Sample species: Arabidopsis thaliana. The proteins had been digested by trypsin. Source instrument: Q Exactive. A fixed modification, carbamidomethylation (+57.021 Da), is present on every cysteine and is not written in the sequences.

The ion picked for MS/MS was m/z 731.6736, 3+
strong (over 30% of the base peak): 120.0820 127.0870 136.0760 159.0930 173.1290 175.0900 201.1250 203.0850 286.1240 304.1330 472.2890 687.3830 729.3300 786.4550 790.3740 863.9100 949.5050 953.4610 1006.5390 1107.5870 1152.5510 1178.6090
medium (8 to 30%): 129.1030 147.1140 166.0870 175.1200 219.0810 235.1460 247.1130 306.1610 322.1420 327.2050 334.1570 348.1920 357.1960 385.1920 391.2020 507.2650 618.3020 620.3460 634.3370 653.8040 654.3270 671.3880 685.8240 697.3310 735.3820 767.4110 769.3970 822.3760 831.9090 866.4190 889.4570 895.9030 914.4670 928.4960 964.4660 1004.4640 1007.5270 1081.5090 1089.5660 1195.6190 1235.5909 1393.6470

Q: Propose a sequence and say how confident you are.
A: AMTVFWSAM(ox)AQSMTSRPM(ox)K (firm, 99%)

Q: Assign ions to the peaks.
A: imm F = 120.08, y1-H2O = 129.10, y1 = 147.11, imm W = 159.09, a2 = 175.09, b2 = 203.09, b3-H2O = 286.12, b3 = 304.13, y3-CH4SO = 327.21, TVF internal = 348.19, b4-H2O = 385.19, y3 = 391.20, y5 = 634.34, y6-CH4SO = 671.39, y12²⁺ = 685.82, y13-CH4SO²⁺ = 697.33, y13²⁺ = 729.33, y6 = 735.38, y14-CH4SO²⁺ = 790.37, y14²⁺ = 822.38, y15-CH4SO²⁺ = 863.91, y7 = 866.42, y8-CH4SO = 889.46, y15²⁺ = 895.90, y8 = 953.46, y9 = 1081.51, y10 = 1152.55, y11-CH4SO = 1235.59

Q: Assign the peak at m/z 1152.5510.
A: That peak, m/z 1152.5510, is y10: the last 10 residues (AQSMTSRPMK), charge 1+.